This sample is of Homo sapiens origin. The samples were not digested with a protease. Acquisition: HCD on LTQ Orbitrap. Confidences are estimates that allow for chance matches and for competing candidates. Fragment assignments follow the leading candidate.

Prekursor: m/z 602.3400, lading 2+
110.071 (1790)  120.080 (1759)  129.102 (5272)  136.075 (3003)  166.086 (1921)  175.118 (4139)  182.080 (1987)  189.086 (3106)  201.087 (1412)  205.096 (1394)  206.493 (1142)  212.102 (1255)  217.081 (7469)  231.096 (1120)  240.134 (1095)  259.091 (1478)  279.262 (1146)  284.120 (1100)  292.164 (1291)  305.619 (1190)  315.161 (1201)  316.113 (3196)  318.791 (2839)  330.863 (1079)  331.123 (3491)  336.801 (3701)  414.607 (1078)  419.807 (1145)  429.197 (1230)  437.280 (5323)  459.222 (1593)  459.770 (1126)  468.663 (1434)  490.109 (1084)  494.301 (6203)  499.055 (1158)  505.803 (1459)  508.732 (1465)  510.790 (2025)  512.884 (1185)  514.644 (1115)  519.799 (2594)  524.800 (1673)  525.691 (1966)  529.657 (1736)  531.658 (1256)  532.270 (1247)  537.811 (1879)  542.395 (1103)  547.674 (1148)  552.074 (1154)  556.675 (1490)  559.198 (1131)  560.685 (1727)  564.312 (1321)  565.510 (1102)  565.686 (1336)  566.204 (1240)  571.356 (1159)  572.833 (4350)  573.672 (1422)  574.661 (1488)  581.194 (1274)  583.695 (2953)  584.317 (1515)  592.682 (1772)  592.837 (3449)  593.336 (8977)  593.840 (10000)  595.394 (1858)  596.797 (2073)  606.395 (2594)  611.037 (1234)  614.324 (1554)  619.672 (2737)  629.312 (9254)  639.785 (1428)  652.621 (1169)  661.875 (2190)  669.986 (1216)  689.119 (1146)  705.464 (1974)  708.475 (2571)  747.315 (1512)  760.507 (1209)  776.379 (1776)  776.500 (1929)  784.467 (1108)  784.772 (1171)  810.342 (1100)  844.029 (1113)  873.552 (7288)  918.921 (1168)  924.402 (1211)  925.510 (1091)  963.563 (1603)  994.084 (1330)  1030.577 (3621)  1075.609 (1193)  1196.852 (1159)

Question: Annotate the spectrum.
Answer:
166.09: y1
606.40: y5
705.46: y6
776.50: y7
873.55: y8
437.28: y8^2+
494.30: y9^2+
217.08: b2
331.12: b3
925.51: b9
519.80: b10^2+
510.79: b10-H2O^2+
189.09: a2
593.34: parent-H2O^2+
595.39: internal PAVAKK
120.08: immonium F
593.84: parent-H2O^2+ 13C

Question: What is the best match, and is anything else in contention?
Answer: SENPAVAKKLF
Conf.: firm, 99%

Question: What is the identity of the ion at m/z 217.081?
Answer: m/z 217.081 is b2: the first 2 residues (SE), charge 1+.

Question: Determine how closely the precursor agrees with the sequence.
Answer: The calculated m/z equals 602.3402; accordingly, the error equals -0.4 ppm.

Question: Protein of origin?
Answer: G-protein coupled receptor-associated sorting protein 2 (GPRASP2, Q96D09), residues 746 to 756.

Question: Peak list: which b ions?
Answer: b2, b3, b9 and b10.